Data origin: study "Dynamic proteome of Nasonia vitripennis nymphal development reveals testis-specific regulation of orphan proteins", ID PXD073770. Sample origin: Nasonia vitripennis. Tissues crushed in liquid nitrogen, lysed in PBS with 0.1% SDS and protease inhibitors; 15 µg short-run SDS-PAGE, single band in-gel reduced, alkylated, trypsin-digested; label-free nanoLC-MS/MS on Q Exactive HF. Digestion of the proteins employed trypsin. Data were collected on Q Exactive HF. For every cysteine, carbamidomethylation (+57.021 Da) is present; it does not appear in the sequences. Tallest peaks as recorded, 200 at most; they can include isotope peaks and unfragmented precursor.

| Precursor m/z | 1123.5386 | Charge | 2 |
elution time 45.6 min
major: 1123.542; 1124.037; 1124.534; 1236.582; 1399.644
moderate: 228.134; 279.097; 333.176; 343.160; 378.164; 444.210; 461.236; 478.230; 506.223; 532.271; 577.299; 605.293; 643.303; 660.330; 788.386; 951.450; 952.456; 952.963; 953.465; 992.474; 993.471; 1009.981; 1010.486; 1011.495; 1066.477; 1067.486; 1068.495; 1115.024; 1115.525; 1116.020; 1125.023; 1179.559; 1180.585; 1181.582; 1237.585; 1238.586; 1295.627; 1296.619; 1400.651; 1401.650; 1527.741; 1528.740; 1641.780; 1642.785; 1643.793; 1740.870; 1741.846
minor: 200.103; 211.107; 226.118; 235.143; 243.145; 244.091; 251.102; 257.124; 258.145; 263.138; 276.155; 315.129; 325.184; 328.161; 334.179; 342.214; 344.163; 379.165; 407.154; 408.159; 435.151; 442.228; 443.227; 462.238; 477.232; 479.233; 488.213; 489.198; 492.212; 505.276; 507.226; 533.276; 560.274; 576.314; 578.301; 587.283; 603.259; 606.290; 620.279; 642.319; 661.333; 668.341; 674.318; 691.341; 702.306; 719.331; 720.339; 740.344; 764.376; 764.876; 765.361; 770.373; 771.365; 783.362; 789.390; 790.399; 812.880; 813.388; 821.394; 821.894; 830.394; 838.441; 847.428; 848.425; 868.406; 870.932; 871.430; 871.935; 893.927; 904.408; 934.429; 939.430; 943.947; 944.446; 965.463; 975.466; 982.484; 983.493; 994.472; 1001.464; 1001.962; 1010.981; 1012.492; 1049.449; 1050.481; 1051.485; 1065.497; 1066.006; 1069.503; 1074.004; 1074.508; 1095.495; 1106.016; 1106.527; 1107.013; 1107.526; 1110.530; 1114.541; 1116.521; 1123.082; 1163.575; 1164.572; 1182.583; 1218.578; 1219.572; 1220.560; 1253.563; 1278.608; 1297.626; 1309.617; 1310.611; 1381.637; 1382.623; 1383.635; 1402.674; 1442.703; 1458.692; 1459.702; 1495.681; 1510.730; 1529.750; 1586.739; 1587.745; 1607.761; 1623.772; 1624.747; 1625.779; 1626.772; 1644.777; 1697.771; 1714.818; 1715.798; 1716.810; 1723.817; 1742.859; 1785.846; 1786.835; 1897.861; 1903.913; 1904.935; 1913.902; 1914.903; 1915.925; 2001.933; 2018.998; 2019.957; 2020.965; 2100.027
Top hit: VQDYVNKYGLDYQQAQGEK
Posterior probability: 99%
Mods: none
Formula: C99H148N26O34
Calculated monoisotopic mass: 2245.0651 Da
Precursor error: -1.1 ppm
Matched intensity: 90%
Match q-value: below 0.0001
Protein's organism: Nasonia vitripennis
Residues whose order the peaks leave open: none
Peak identities: 276.155 [y2+] | 333.176 [y3+] | 461.236 [y4+] | 532.271 [y5+] | 660.330 [y6+] | 788.386 [y7+] | 951.450 [y8+] | 1066.477 [y9+] | 1179.559 [y10+] | 1236.582 [y11+] | 1399.644 [y12+] | 1527.741 [y13+] | 764.376 [y13++] | 1641.780 [y14+] | 821.394 [y14++] | 1740.870 [y15+] | 870.932 [y15++] | 1903.913 [y16+] | 1009.981 [y17++] | 1074.004 [y18++] | 228.134 [b2+] | 343.160 [b3+] | 506.223 [b4+] | 605.293 [b5+] | 719.331 [b6+] | 847.428 [b7+] | 1010.486 [b8+] | 1180.585 [b10+] | 1295.627 [b11+] | 1458.692 [b12+] | 1586.739 [b13+] | 1714.818 [b14+] | 1785.846 [b15+] | 1913.902 [b16+] | 1050.481 [b18++] | 258.145 [y2-H2O+] | 443.227 [y4-H2O+] | 444.210 [y4-NH3+] | 642.319 [y6-H2O+] | 643.303 [y6-NH3+] | 770.373 [y7-H2O+] | 771.365 [y7-NH3+] | 934.429 [y8-NH3+] | 1049.449 [y9-NH3+] | 1218.578 [y11-H2O+] | 1219.572 [y11-NH3+] | 1381.637 [y12-H2O+] | 1382.623 [y12-NH3+] | 1510.730 [y13-NH3+] | 1623.772 [y14-H2O+] | 1624.747 [y14-NH3+] | 812.880 [y14-NH3++] | 1723.817 [y15-NH3+] | 943.947 [y16-NH3++] | 2001.933 [y17-NH3+] | 1001.464 [y17-NH3++] | 1065.497 [y18-NH3++] | 211.107 [b2-NH3+] | 488.213 [b4-H2O+] | 489.198 [b4-NH3+] | 587.283 [b5-H2O+] | 702.306 [b6-NH3+] | 830.394 [b7-NH3+] | 992.474 [b8-H2O+] | 993.471 [b8-NH3+] | 1163.575 [b10-NH3+] | 1278.608 [b11-NH3+] | 1697.771 [b14-NH3+] | 478.230 [a4+] | 577.299 [a5+] | 691.341 [a6+] | 1114.541 [precursor-H2O++] | 1115.024 [precursor-NH3++] | 1123.542 [precursor++] | 200.103 [int QA] | 235.143 [int YV-CO] | 243.145 [int NK] | 244.091 [int QD] | 251.102 [int DY-CO] | 257.124 [int QQ] | 263.138 [int YV] | 279.097 [int DY] | 315.129 [int QGE] | 328.161 [int QQA] | 342.214 [int VNK] | 378.164 [int DYV] | 407.154 [int QDY] | 505.276 [int YVNK] | 334.179 [y3+ M+1] | 344.163 [b3+ M+1] | 379.165 [int DYV M+1] | 408.159 [int QDY M+1] | 462.238 [y4+ M+1] | 479.233 [a4+ M+1] | 507.226 [b4+ M+1] | 533.276 [y5+ M+1] | 578.301 [a5+ M+1] | 661.333 [y6+ M+1] | 720.339 [b6+ M+1] | 764.876 [y13++ M+1] | 789.390 [y7+ M+1] | 790.399 [y7+ M+2] | 813.388 [y14-NH3++ M+1] | 821.894 [y14++ M+1] | 848.425 [b7+ M+1] | 871.430 [y15++ M+1] | 871.935 [y15++ M+2] | 944.446 [y16-NH3++ M+1] | 952.456 [y8+ M+1] | 953.465 [y8+ M+2] | 994.472 [b8-NH3+ M+1] | 1001.962 [y17-NH3++ M+1] | 1011.495 [b8+ M+1] | 1012.492 [b8+ M+2] | 1066.006 [y18-NH3++ M+1] | 1067.486 [y9+ M+1] | 1068.495 [y9+ M+2] | 1069.503 [y9+ M+3] | 1074.508 [y18++ M+1] | 1115.525 [precursor-NH3++ M+1] | 1116.020 [precursor-NH3++ M+2] | 1116.521 [precursor-NH3++ M+3] | 1124.037 [precursor++ M+1] | 1124.534 [precursor++ M+2] | 1164.572 [b10-NH3+ M+1] | 1181.582 [b10+ M+1] | 1182.583 [b10+ M+2] | 1237.585 [y11+ M+1] | 1238.586 [y11+ M+2] | 1296.619 [b11+ M+1] | 1297.626 [b11+ M+2] | 1383.635 [y12-NH3+ M+1] | 1400.651 [y12+ M+1] | 1401.650 [y12+ M+2] | 1459.702 [b12+ M+1] | 1528.740 [y13+ M+1] | 1529.750 [y13+ M+2] | 1587.745 [b13+ M+1] | 1642.785 [y14+ M+1] | 1643.793 [y14+ M+2] | 1786.835 [b15+ M+1] | 1914.903 [b16+ M+1]